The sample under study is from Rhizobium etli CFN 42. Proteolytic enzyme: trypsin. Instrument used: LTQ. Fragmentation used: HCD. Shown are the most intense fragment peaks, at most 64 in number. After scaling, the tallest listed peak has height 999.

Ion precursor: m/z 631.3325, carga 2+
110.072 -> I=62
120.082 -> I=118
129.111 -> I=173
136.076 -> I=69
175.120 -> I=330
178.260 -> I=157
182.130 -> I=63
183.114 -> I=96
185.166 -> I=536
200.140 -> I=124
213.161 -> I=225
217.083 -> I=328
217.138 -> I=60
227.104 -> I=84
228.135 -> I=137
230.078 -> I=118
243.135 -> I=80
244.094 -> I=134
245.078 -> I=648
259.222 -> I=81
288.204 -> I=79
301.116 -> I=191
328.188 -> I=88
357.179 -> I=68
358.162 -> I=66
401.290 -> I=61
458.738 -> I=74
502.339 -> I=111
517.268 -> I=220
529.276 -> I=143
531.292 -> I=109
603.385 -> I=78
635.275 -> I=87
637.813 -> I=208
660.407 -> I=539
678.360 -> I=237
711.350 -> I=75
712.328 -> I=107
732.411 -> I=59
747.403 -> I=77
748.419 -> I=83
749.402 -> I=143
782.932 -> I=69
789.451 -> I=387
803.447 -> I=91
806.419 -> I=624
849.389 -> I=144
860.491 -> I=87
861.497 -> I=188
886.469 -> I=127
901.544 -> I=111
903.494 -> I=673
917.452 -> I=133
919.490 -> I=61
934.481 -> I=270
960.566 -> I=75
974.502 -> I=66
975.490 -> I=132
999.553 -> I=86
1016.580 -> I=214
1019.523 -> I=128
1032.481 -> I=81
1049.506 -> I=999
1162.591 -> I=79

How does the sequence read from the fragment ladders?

The precursor m/z of 631.3325 at charge 2+ translates to a neutral mass of 1260.650 Da.

Reading from the C-terminal end, the y series starts at water plus a proton (19.018):
y1 175.120: +156.102 = R
y ion 531.292: +356.172 = an unresolved gap
y ion 678.360: +147.068 = F
y ion 749.402: +71.042 = A
y ion 806.419: +57.017 = G
y ion 934.481: +128.062 = Q
y ion 1049.506: +115.025 = D
y ion 1162.591: +113.085 = L/I
How far from the last y ion to MH+? 99.07 = V

b-ion ladder, read starting at the N-terminus, from a single proton (1.007):
b2 213.161: +212.154 = possibly L/I + V (order not shown)
b3 328.188: +115.027 = D

These singly charged ions give only part of the sequence: VLDQGAF[356.172 Da]R. Read L as L or I.

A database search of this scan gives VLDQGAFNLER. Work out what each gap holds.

356.172: NLE, 356.170 by calculation
Its calculated mass is 1260.646 Da, and the precursor gives 1260.650.

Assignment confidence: very high
Labelled peaks: 175.120 (y1), 531.292 (y4), 678.360 (y5), 749.402 (y6), 806.419 (y7), 934.481 (y8), 1049.506 (y9), 1162.591 (y10), 213.161 (b2), 328.188 (b3), 917.452 (y8-NH3), 458.738 (y8-H2O++), 1032.481 (y9-NH3), 185.166 (a2), 301.116 (internal DQG), 357.179 (internal LDQ), 120.082 (imm(F))
Looks chimeric with: DELNEGTTLLR [z=2] - 245.078 (b2), 288.204 (y2), 358.162 (b3), 401.290 (y3), 502.339 (y4), 603.385 (y5), 660.407 (y6), 789.451 (y7), 903.494 (y8), 1016.580 (y9)